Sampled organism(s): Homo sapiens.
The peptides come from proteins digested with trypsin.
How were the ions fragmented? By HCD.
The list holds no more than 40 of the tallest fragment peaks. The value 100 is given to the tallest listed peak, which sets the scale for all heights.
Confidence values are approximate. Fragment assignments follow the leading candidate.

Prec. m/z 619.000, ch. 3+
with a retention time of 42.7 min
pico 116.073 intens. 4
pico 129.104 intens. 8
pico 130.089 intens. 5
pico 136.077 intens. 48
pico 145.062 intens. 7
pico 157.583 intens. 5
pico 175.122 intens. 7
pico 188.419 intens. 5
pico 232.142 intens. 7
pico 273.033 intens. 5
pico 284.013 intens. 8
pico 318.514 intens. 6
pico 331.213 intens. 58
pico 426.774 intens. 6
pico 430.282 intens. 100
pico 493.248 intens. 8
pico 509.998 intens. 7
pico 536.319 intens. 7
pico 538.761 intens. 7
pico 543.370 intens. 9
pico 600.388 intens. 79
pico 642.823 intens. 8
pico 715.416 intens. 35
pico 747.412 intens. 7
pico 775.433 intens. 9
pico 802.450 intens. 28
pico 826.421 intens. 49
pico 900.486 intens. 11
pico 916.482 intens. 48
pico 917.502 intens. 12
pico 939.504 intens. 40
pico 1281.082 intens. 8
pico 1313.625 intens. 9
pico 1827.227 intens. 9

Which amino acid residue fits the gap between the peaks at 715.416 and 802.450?
Between the peaks lies a gap of 87.034, matching serine (S), for which the residue mass is 87.032.

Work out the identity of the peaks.
175.122 y(1) +R | 232.142 y(2) +G | 331.213 y(3) +V | 430.282 y(4) +V | 543.370 y(5) +L | 600.388 y(6) +G | 715.416 y(7) +D | 802.450 y(8) +S | 916.482 y(9) +N | 145.062 b(2) +SG | 493.248 b(5) +YGK | 826.421 b(8) +YLG | 939.504 b(9) +I | 136.077 Y immonium

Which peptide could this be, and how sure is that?
SGYGKYLGINSDGLVVGR
Probability correct: 0.99

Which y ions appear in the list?
y1, y2, y3, y4, y5, y6, y7, y8 and y9.

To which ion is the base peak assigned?
It is y(4) at m/z 430.282: the last 4 residues (VVGR), charge 1+.

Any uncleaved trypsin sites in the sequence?
Yes, 1: after K5.

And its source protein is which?
Protein FRG1 (FRG1, Q14331), residues 111 to 128.